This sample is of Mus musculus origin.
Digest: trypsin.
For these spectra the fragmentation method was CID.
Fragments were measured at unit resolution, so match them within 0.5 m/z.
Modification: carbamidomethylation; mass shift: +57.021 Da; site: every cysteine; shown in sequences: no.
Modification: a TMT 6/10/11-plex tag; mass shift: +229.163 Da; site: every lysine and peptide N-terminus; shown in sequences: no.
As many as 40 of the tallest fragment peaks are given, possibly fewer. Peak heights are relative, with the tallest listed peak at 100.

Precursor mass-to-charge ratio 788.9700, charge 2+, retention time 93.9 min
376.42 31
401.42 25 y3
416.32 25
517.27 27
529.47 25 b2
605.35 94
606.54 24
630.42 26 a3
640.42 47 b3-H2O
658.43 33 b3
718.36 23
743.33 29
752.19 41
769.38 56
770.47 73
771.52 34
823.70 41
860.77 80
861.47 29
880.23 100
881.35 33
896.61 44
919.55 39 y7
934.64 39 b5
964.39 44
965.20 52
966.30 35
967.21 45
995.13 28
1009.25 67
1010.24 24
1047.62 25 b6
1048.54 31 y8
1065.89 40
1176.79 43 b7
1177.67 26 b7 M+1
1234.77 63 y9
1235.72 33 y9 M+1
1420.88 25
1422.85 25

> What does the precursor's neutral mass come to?
(m/z − 1.00728) × 2 = 1575.925 Da.

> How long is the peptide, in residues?
10 amino acid residues.

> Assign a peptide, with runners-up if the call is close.
* LWEYLLELLR, probability 99%

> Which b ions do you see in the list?
b2, b3, b5, b6 and b7.

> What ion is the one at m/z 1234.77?
It is y9 at m/z 1234.77: the last 9 residues (WEYLLELLR), charge 1+.

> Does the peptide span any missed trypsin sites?
It has none.